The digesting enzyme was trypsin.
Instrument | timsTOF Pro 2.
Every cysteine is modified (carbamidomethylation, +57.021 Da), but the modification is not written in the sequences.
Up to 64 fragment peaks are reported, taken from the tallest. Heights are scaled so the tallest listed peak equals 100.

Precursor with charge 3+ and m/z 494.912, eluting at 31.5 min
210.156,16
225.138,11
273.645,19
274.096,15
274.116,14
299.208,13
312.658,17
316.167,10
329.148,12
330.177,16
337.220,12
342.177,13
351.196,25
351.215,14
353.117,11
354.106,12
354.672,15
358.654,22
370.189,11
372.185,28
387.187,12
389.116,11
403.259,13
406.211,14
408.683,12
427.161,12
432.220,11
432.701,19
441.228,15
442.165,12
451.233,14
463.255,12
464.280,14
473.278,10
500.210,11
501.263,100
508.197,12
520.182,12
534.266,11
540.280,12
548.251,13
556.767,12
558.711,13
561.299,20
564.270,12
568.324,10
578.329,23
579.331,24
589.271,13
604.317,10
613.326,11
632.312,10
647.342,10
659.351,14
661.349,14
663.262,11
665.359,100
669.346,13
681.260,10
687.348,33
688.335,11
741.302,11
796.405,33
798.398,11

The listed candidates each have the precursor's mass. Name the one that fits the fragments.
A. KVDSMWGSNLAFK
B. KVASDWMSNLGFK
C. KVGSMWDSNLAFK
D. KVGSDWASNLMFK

KVASDWMSNLGFK, labeled B. The b and y ion matches total 0 for A, 8 for B, 0 for C and 1 for D.

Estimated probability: 99%
Fragment assignments: b5 (501.263) | y6 (665.359) | b6 (687.348) | y7 (796.405) | int(SNLG) (372.185) | y3 (351.196) | y5 (578.329) | y5-NH3 (561.299) | a6 (659.351) | y4 (464.280) | b3 (299.208) | b6-H2O (669.346) | int(SDWM) (520.182) | int(NLGF) (432.220) | y6-H2O (647.342)